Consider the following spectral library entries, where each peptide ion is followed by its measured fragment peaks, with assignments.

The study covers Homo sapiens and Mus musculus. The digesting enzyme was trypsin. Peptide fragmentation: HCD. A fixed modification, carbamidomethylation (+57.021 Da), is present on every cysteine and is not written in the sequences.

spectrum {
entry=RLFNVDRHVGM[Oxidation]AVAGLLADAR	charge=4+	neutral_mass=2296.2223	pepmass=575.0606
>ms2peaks
110.071, Intensität 34 H immonium
113.071, Intensität 11
120.081, Intensität 38 F immonium
129.102, Intensität 28
130.087, Intensität 17
136.076, Intensität 12
141.066, Intensität 16
143.118, Intensität 20
147.113, Intensität 24
158.092, Intensität 61 y1-NH3
166.060, Intensität 10
175.119, Intensität 16 y1
186.088, Intensität 28
211.143, Intensität 10
246.156, Intensität 62 y2
273.157, Intensität 11 y5^2+
338.184, Intensität 26
345.688, Intensität 50
349.193, Intensität 16
398.887, Intensität 29 b10^3+
432.219, Intensität 33 y4
447.899, Intensität 56 b11^3+
462.244, Intensität 13
471.577, Intensität 48 b12^3+
480.227, Intensität 14
495.269, Intensität 28
545.305, Intensität 40 y5
569.313, Intensität 11 b9^2+
593.314, Intensität 11
597.833, Intensität 23 b10^2+
600.331, Intensität 20
668.872, Intensität 14
669.359, Intensität 11
671.348, Intensität 20 b11^2+
674.863, Intensität 15
675.357, Intensität 12
690.368, Intensität 100 y14-NH3^2+
692.864, Intensität 32
702.363, Intensität 11
706.876, Intensität 35 b12^2+
707.366, Intensität 23
715.412, Intensität 43 y7
742.396, Intensität 14
745.398, Intensität 11 b6
756.394, Intensität 16 b13^2+
768.912, Intensität 12
769.418, Intensität 21 y8-NH3
786.446, Intensität 72 y8
787.437, Intensität 19
788.431, Intensität 22
791.925, Intensität 10 b14^2+
803.452, Intensität 13
804.444, Intensität 12
805.421, Intensität 11
806.438, Intensität 12
820.426, Intensität 45 b15^2+
860.424, Intensität 24
863.471, Intensität 17
876.973, Intensität 18 b16^2+
885.420, Intensität 18
902.445, Intensität 13
919.466, Intensität 29
1015.534, Intensität 14
1199.650, Intensität 50
}
Conf.: 99%

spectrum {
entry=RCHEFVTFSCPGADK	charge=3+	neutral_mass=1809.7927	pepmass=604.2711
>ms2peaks
110.071, Intensität 65 H immonium
120.081, Intensität 67 F immonium
129.066, Intensität 20 internal GA
129.102, Intensität 85 y1-H2O
130.086, Intensität 38 y1-NH3
131.081, Intensität 14
133.043, Intensität 32 C(cam) immonium
136.076, Intensität 14
145.097, Intensität 20
147.113, Intensität 86 y1
155.081, Intensität 19 internal PG
159.076, Intensität 23
172.108, Intensität 19
173.092, Intensität 13
182.093, Intensität 14
221.129, Intensität 14
226.119, Intensität 14 internal PGA
251.151, Intensität 12
260.196, Intensität 15
261.156, Intensität 13
278.126, Intensität 19
292.123, Intensität 88 b4^2+
341.144, Intensität 15 internal PGAD
351.659, Intensität 37
365.657, Intensität 100 b5^2+
401.194, Intensität 26
415.192, Intensität 21 b6^2+
454.200, Intensität 15 b3
456.709, Intensität 42 b7-H2O^2+
465.714, Intensität 12 b7^2+
473.232, Intensität 15
487.250, Intensität 72 y5
505.786, Intensität 16
562.268, Intensität 12
570.309, Intensität 15
583.238, Intensität 54 b4
597.324, Intensität 49
618.805, Intensität 16
626.856, Intensität 24
647.279, Intensität 24 y6
691.384, Intensität 23
691.875, Intensität 14
702.320, Intensität 14
709.345, Intensität 25
709.841, Intensität 27
730.305, Intensität 37 b5
734.312, Intensität 50 y7
748.398, Intensität 29
752.392, Intensität 12
753.876, Intensität 15
762.360, Intensität 16
765.887, Intensität 21
766.380, Intensität 22
801.370, Intensität 23
804.944, Intensität 23
805.441, Intensität 32
829.376, Intensität 29 b6
860.873, Intensität 14
863.390, Intensität 15
881.385, Intensität 44 y8
962.455, Intensität 27
982.428, Intensität 64 y9
1009.474, Intensität 16
1081.496, Intensität 18 y10
}
Conf.: 99%

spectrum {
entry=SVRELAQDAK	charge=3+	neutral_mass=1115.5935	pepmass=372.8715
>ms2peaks
110.071, Intensität 27
115.087, Intensität 6
129.102, Intensität 60 y1-H2O
130.086, Intensität 35 y1-NH3
131.081, Intensität 5
133.042, Intensität 5
136.076, Intensität 8
147.112, Intensität 56 y1
157.135, Intensität 5 internal LA-CO
159.077, Intensität 7
159.112, Intensität 65 a2
175.119, Intensität 6
185.128, Intensität 7 internal LA
187.108, Intensität 9 b2
200.104, Intensität 6 internal AQ
200.139, Intensität 7 y2-H2O
218.150, Intensität 76 y2
222.632, Intensität 7
226.083, Intensität 7
227.101, Intensität 6
235.119, Intensität 8
236.630, Intensität 9 b4^2+
269.164, Intensität 14
279.174, Intensität 100
283.164, Intensität 6
286.151, Intensität 6 internal RE
298.102, Intensität 6
303.178, Intensität 6
314.694, Intensität 12
315.130, Intensität 16 internal AQD
315.174, Intensität 5
317.674, Intensität 6
333.177, Intensität 22 y3
338.691, Intensität 10
343.210, Intensität 11 b3
349.181, Intensität 13
363.178, Intensität 19
371.240, Intensität 10
419.721, Intensität 5
428.264, Intensität 5
443.224, Intensität 14 y4-H2O
444.210, Intensität 26 y4-NH3
457.243, Intensität 8 y8-NH3^2+
461.234, Intensität 11 y4
461.294, Intensität 5
465.753, Intensität 20 y8^2+
472.251, Intensität 42 b4
502.264, Intensität 8
515.298, Intensität 13
515.790, Intensität 8
532.268, Intensität 29 y5
539.333, Intensität 5
551.267, Intensität 5
557.339, Intensität 23 a5
565.320, Intensität 7
567.323, Intensität 5 b5-H2O
585.334, Intensität 47 b5
628.377, Intensität 9 a6
656.369, Intensität 20 b6
676.375, Intensität 9
690.367, Intensität 7
696.332, Intensität 7
713.356, Intensität 19
812.426, Intensität 7
}
Conf.: 99%